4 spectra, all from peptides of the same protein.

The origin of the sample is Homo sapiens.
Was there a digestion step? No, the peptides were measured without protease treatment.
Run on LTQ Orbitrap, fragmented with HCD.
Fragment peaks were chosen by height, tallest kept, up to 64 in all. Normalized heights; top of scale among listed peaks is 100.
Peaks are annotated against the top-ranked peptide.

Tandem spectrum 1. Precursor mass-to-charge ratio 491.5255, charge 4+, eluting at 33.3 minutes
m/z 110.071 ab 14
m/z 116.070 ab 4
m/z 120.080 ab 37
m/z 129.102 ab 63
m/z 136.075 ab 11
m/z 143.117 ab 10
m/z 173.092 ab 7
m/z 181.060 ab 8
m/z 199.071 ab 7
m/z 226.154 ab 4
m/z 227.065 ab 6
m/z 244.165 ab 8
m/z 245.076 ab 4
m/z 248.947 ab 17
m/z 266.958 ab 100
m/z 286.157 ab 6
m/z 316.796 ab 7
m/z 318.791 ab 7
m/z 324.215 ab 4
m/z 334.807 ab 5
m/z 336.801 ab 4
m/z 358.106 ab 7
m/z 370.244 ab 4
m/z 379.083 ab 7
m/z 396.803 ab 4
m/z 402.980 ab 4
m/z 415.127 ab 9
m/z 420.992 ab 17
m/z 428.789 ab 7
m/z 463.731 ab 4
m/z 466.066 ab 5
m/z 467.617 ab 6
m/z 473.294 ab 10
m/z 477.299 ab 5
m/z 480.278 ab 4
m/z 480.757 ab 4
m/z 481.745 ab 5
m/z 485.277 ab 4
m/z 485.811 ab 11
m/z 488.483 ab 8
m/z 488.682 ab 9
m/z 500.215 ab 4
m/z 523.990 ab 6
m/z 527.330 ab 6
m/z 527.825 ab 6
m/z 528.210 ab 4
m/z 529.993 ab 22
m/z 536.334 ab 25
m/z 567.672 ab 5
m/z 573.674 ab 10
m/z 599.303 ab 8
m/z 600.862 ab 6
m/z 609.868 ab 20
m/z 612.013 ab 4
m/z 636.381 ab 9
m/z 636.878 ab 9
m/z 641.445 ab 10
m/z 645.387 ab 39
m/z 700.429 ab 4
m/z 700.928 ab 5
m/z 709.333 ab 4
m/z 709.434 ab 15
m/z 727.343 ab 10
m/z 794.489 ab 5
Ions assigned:
  244.165 y2
  641.445 y5
  428.789 y7^2+
  485.811 y8^2+
  536.334 y9^2+
  609.868 y10^2+
  645.387 y11^2+
  709.434 y12^2+
  473.294 y12^3+
  794.489 y14^2+
  529.993 y14^3+
  573.674 y15^3+
  612.013 y16^3+
  245.076 b2
  129.102 y1-H2O
  226.154 y2-H2O
  477.299 y8-NH3^2+
  527.330 y9-H2O^2+
  527.825 y9-NH3^2+
  600.862 y10-H2O^2+
  636.381 y11-H2O^2+
  636.878 y11-NH3^2+
  700.429 y12-H2O^2+
  700.928 y12-NH3^2+
  227.065 b2-H2O
  358.106 b3-H2O
  415.127 b4-H2O
  528.210 b5-H2O
  727.343 b7-H2O
  370.244 int(GLKA)
  120.080 Imm-F
ID: EDMGLKAFTNSKIRKPK
Probability correct: 99%

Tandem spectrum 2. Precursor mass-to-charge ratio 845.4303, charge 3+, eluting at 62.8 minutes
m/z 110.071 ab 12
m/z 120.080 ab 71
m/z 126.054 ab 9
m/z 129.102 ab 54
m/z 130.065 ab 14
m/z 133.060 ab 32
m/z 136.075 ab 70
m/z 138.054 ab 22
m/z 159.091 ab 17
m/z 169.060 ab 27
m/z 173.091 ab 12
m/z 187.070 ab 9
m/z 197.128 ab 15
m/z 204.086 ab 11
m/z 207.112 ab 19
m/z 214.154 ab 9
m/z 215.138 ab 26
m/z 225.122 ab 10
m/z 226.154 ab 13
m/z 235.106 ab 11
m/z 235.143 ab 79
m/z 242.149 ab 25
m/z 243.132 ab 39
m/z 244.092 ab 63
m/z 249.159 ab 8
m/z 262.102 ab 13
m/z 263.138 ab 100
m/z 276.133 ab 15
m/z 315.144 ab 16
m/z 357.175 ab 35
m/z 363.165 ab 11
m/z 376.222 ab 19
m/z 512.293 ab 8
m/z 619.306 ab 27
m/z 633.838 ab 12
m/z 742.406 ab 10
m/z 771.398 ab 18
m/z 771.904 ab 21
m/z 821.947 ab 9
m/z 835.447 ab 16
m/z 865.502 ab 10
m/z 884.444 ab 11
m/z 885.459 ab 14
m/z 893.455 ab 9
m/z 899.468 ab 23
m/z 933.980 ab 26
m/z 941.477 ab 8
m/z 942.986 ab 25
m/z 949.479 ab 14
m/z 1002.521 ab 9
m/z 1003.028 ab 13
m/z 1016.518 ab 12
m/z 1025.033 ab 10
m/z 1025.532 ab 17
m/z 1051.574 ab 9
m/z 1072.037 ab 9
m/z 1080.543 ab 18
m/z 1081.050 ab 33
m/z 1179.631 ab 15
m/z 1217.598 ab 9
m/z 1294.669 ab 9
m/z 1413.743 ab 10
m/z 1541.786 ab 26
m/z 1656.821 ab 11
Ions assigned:
  133.060 y2
  262.102 y3
  263.138 b2
  376.222 b3
  619.306 b5
  742.406 b13^2+
  835.447 b14^2+
  899.468 b15^2+
  942.986 b16^2+
  1016.518 b17^2+
  1080.543 b18^2+
  244.092 y3-H2O
  357.175 y4-H2O
  949.479 y17-H2O^2+
  884.444 b8-NH3
  933.980 b16-H2O^2+
  1072.037 b18-NH3^2+
  235.143 a2
  169.060 int(EG-H2O)
  187.070 int(EG)
  207.112 int(SF-CO)
  214.154 int(IQ-CO)
  215.138 int(LE-CO)
  225.122 int(LE-H2O)
  226.154 int(PK)
  235.106 int(SF)
  242.149 int(IQ)
  243.132 int(LE)
  276.133 int(FQ)
  315.144 int(QW)
  363.165 int(QSF)
  120.080 Imm-F
  136.075 Imm-Y
  159.091 Imm-W
  1081.050 b18^2+ isotope
ID: VYIQDPKGNRIAQWQSFQLEGG
Probability correct: 99%

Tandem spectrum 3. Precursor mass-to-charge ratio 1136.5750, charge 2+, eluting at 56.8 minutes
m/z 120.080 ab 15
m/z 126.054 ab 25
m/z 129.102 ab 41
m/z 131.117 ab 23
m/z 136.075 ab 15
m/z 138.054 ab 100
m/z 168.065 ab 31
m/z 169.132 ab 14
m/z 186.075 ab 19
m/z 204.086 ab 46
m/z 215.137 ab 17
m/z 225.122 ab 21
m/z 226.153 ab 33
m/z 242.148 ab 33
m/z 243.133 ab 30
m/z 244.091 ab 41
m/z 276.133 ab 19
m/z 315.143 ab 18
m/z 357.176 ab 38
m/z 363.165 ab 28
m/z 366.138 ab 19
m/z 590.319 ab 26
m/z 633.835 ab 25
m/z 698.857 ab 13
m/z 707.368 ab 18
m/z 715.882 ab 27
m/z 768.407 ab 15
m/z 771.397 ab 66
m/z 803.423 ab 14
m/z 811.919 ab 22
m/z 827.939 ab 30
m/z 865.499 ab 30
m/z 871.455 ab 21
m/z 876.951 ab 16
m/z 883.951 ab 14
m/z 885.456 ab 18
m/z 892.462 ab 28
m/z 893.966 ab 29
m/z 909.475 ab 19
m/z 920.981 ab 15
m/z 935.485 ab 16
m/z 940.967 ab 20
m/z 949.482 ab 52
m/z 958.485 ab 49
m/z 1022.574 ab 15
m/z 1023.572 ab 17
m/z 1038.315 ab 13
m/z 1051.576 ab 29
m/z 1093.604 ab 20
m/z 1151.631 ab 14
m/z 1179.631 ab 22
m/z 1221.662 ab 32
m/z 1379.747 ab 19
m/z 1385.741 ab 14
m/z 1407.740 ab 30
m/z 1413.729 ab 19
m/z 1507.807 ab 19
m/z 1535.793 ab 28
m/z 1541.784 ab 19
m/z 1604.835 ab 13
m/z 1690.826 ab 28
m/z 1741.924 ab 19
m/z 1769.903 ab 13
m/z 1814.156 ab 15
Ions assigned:
  1690.826 y15
  958.485 y17^2+
  242.148 b2
  357.176 b3
  909.475 b8
  1022.574 b9
  1093.604 b10
  1221.662 b11
  1407.740 b12
  1535.793 b13
  768.407 b13^2+
  811.919 b14^2+
  1769.903 b15
  885.456 b15^2+
  949.482 b16^2+
  244.091 y3-H2O
  225.122 b2-NH3
  892.462 b8-NH3
  1604.835 b14-H2O
  876.951 b15-NH3^2+
  940.967 b16-NH3^2+
  1379.747 a12
  1507.807 a13
  363.165 int(QSF)
  120.080 Imm-F
  1023.572 b9 isotope
ID: IQDPKGNRIAQWQSFQLEGG
Probability correct: 99%

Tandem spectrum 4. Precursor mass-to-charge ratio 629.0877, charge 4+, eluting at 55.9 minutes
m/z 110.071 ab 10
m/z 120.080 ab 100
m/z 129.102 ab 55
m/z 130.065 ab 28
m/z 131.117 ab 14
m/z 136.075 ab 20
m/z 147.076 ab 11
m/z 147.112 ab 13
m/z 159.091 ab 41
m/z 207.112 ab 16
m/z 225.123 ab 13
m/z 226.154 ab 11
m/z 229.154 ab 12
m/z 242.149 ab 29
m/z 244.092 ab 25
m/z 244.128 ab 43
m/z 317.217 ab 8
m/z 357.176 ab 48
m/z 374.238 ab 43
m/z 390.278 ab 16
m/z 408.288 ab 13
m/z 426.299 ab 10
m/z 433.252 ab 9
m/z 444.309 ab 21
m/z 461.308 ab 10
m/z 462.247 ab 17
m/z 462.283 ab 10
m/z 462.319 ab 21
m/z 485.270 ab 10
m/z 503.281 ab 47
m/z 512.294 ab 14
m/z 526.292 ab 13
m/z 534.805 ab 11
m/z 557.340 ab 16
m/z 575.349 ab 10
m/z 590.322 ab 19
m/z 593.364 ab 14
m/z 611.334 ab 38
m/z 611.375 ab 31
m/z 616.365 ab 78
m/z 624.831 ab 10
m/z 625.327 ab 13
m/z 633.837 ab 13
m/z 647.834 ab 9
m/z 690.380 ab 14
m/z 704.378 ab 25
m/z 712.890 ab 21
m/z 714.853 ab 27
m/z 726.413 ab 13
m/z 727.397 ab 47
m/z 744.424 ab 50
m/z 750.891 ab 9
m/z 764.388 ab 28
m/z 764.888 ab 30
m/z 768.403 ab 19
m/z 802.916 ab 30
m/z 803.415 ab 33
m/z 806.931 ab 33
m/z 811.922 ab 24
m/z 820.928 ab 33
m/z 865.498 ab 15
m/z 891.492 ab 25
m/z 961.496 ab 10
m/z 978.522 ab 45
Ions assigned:
  147.112 y1
  317.217 y3
  374.238 y4
  503.281 y5
  616.365 y6
  744.424 y7
  891.492 y8
  978.522 y9
  802.916 y14^2+
  242.149 b2
  357.176 b3
  611.334 b11^2+
  704.378 b12^2+
  768.403 b13^2+
  811.922 b14^2+
  129.102 y1-H2O
  485.270 y5-H2O
  726.413 y7-H2O
  727.397 y7-NH3
  961.496 y9-NH3
  225.123 b2-NH3
  803.415 b14-NH3^2+
  624.831 precursor-NH3^4+
  226.154 int(PK)
  244.092 int(QD)
  120.080 Imm-F
  159.091 Imm-W
ID: IQDPKGNRIAQWQSFQLEGGLK
Probability correct: 99%

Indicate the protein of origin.
Alpha-2-macroglobulin (A2M, P01023).

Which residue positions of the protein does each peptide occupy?
VYIQDPKGNRIAQWQSFQLEGG (165-186), IQDPKGNRIAQWQSFQLEGG (167-186), IQDPKGNRIAQWQSFQLEGGLK (167-188), EDMGLKAFTNSKIRKPK (671-687).

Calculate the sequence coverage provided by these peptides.
They cover 41 of 1474 residues (3%).